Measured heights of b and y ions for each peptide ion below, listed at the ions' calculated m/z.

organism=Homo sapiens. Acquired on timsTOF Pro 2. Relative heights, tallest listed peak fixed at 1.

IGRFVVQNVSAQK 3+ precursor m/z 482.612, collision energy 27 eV
266.658 0.164 [y5 2+]
275.171 0.122 [y2]
287.179 0.162 [b5 2+]
327.214 0.192 [b3]
336.713 0.125 [b6 2+]
346.208 0.267 [y3]
400.742 0.105 [b7 2+]
433.241 1.000 [y4]
457.764 0.248 [b8 2+]
474.282 0.136 [b4]
507.298 0.060 [b9 2+]
532.309 0.292 [y5]
573.351 0.583 [b5]
638.362 0.094 [y11 2+]
646.352 0.819 [y6]
650.362 0.266 [b12 2+]
666.873 0.093 [y12 2+]
672.419 0.855 [b6]
774.410 0.370 [y7]
800.478 0.295 [b7]
873.479 0.086 [y8]
914.521 0.223 [b8]
1013.589 0.097 [b9]
1171.658 0.110 [b11]

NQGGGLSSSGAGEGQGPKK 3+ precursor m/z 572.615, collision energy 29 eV
243.109 0.619 [b2]
414.173 0.262 [b5]
429.282 0.395 [y4]
508.262 0.462 [y11 2+]
551.778 0.686 [y12 2+]
557.341 0.700 [y5]
595.294 0.647 [y13 2+]
614.362 0.467 [y6]
651.836 0.433 [y14 2+]
708.857 0.757 [y16 2+]
737.368 1.000 [y17 2+]
743.405 0.176 [y7]
800.426 0.462 [y8]
801.398 0.338 [y18 2+]
871.463 0.310 [y9]
928.485 0.381 [y10]
1015.517 0.262 [y11]
1102.549 0.338 [y12]
1189.581 0.143 [y13]

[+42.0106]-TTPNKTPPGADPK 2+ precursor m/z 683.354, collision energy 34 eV
244.166 0.914 [y2]
584.304 0.503 [y6]
681.357 1.000 [y7]
685.352 0.690 [b6]
782.404 0.655 [y8]
879.457 0.388 [b8]
1007.516 0.684 [b10]
1024.542 0.173 [y10]
1121.595 0.611 [y11]
1122.543 0.547 [b11]

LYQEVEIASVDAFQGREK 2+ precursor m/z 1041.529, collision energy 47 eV
405.213 0.475 [b3]
432.257 0.379 [y3]
489.278 0.369 [y4]
534.256 0.510 [b4]
617.337 0.409 [y5]
633.324 1.000 [b5]
762.367 0.111 [b6]
764.405 0.051 [y6]
835.442 0.308 [y7]
875.451 0.510 [b7]
946.488 0.247 [b8]
950.469 0.535 [y8]
1033.520 0.460 [b9]
1049.537 0.222 [y9]
1132.589 0.308 [b10]
1136.569 0.505 [y10]
1207.607 0.247 [y11]
1247.615 0.328 [b11]
1318.652 0.399 [b12]
1320.691 0.136 [y12]
1449.733 0.687 [y13]
1465.721 0.162 [b13]
1548.802 0.318 [y14]